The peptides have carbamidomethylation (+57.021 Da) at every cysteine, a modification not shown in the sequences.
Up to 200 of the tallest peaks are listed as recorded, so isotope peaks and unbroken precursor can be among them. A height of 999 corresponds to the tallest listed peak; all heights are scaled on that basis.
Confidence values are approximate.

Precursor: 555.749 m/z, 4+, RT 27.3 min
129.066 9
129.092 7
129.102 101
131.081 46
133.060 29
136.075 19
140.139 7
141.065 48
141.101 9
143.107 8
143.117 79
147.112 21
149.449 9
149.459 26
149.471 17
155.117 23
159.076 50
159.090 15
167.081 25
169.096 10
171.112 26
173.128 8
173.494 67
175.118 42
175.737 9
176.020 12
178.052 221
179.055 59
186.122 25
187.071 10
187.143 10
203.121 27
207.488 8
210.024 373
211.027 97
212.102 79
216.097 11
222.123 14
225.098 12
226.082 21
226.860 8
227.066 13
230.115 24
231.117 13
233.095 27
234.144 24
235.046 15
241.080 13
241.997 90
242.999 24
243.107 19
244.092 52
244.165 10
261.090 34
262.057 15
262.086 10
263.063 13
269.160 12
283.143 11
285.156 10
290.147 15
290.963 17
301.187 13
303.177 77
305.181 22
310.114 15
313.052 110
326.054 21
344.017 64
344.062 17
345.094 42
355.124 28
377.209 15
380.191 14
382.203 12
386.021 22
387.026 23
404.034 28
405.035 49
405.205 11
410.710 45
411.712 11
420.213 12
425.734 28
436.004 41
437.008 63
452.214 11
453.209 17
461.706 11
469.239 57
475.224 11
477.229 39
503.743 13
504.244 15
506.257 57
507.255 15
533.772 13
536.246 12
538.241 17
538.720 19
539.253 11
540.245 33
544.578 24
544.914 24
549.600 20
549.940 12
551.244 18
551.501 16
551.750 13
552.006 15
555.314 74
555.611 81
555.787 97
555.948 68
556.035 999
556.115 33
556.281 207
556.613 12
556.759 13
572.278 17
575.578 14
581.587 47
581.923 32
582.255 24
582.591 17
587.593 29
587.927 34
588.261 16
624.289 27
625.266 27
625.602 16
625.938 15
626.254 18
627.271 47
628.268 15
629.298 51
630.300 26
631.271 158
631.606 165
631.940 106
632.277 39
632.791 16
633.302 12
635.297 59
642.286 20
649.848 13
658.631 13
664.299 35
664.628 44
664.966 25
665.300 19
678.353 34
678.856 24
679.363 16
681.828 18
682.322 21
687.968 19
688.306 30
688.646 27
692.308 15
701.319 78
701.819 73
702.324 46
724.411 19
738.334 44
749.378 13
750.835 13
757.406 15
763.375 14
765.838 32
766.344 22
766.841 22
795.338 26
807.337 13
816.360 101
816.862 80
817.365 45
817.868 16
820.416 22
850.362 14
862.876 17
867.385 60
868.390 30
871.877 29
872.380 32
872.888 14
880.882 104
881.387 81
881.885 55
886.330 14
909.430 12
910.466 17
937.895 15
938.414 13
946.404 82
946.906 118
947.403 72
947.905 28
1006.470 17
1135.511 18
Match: GTAVMETEHEEGEGKETTER
Reliability: 99%
Mods: none
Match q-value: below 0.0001
Observed mass: 2218.967 Da
Order taken from the database: G1-T2, T18-E19
Peak identities:
| m/z | ion |
|---|---|
| 175.12 | y1 |
| 405.21 | y3 |
| 506.26 | y4 |
| 635.30 | y5 |
| 382.20 | y6²⁺ |
| 820.42 | y7 |
| 410.71 | y7²⁺ |
| 475.22 | y8²⁺ |
| 1006.47 | y9 |
| 503.74 | y9²⁺ |
| 1135.51 | y10 |
| 632.79 | y11²⁺ |
| 701.32 | y12²⁺ |
| 765.84 | y13²⁺ |
| 816.36 | y14²⁺ |
| 544.58 | y14³⁺ |
| 880.88 | y15²⁺ |
| 587.59 | y15³⁺ |
| 946.40 | y16²⁺ |
| 631.27 | y16³⁺ |
| 664.30 | y17³⁺ |
| 687.97 | y18³⁺ |
| 159.08 | b2 |
| 230.12 | b3 |
| 692.31 | y12-H2O²⁺ |
| 871.88 | y15-H2O²⁺ |
| 937.90 | y16-NH3²⁺ |
| 141.07 | b2-H2O |
| 212.10 | b3-H2O |
| 938.41 | b9-H2O |
| 627.27 | b12-H2O²⁺ |
| 131.08 | a2 |
| 551.24 | p-H2O⁴⁺ |
| 551.50 | p-NH3⁴⁺ |
| 226.08 | int(GEG-H2O) |
| 244.09 | int(GEG) |
| 504.24 | y9²⁺ 13C |
| 507.26 | y4 13C |
| 544.91 | y14³⁺ 13C |
| 551.75 | p-NH3⁴⁺ 13C |
| 587.93 | y15³⁺ 13C |
| 588.26 | y15³⁺ 13C2 |
| 631.61 | y16³⁺ 13C |
| 631.94 | y16³⁺ 13C2 |
| 632.28 | y16³⁺ 13C3 |
| 664.63 | y17³⁺ 13C |
| 664.97 | y17³⁺ 13C2 |
| 665.30 | y17³⁺ 13C3 |
| 688.31 | y18³⁺ 13C |
| 688.65 | y18³⁺ 13C2 |
| 701.82 | y12²⁺ 13C |
| 702.32 | y12²⁺ 13C2 |
| 766.34 | y13²⁺ 13C |
| 766.84 | y13²⁺ 13C2 |
| 816.86 | y14²⁺ 13C |
| 817.37 | y14²⁺ 13C2 |
| 817.87 | y14²⁺ 13C3 |
| 872.38 | y15-H2O²⁺ 13C |
| 872.89 | y15-H2O²⁺ 13C2 |
| 881.39 | y15²⁺ 13C |
| 881.89 | y15²⁺ 13C2 |
| 946.91 | y16²⁺ 13C |
| 947.40 | y16²⁺ 13C2 |
| 947.91 | y16²⁺ 13C3 |

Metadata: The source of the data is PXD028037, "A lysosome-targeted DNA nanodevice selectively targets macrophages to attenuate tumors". The material is from Mus musculus. The proteins underwent trypsin digestion. Setup: Orbitrap Fusion Lumos, HCD.